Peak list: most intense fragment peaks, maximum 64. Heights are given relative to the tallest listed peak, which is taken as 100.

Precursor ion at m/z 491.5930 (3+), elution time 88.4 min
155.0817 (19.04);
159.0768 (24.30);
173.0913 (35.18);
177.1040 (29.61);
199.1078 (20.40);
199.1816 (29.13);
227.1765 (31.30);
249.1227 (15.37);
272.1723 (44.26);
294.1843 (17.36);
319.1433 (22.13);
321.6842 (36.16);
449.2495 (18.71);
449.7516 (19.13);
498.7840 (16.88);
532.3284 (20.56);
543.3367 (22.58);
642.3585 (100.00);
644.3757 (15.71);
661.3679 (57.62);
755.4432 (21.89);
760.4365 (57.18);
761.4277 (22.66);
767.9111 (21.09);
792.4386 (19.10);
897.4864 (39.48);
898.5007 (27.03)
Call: GTNGFVHVEFIPR (very strong, 99%)
Modified residues: none
Calculated monoisotopic mass: 1471.7572 Da
Mass error: -0.0 ppm
Explained intensity: 40%
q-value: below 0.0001
Taxon: Mus musculus
Fragment matches: b2 159.0768; y2 272.1723; internal NGF 319.1433; y7^2 449.2495; y7^2 M+1 449.7516; y8^2 498.7840; y4 532.3284; y5 661.3679; y6 760.4365; y7 897.4864

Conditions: The sample material stems from Mus musculus. The protease used was trypsin. Run on Orbitrap Exploris 480, fragmented with HCD.